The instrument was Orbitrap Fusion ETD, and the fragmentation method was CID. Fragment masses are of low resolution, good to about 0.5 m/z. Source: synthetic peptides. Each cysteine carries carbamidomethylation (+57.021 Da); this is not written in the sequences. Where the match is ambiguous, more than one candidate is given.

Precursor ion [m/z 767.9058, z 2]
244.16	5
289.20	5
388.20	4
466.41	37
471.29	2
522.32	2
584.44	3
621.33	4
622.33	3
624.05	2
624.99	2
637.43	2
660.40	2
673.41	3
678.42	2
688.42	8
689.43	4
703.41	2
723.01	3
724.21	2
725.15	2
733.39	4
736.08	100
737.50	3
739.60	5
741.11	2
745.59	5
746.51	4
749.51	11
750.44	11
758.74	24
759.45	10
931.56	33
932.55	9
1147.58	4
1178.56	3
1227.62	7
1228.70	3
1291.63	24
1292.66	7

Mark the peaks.
244.16 y2 +PK
678.42 y6
931.56 y8 +PR
466.41 y8++
1147.58 y10 +TD
624.05 y11++ +V
289.20 b2 +(ac)-M(ox)V
388.20 b3 +V
1178.56 b10
1291.63 b11 +L
660.40 y6-H2O
471.29 b4-H2O
758.74 parent-H2O++
932.55 y8 M+1
1292.66 b11 M+1

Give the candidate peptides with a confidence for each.
(ac)-M(ox)VVTDPRYSALPK (very likely, 90%)

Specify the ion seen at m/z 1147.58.
The annotation at m/z 1147.58 is y10, which stands for the last 10 residues (TDPRYSALPK), charge 1+.

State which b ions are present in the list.
b2, b3, b10 and b11.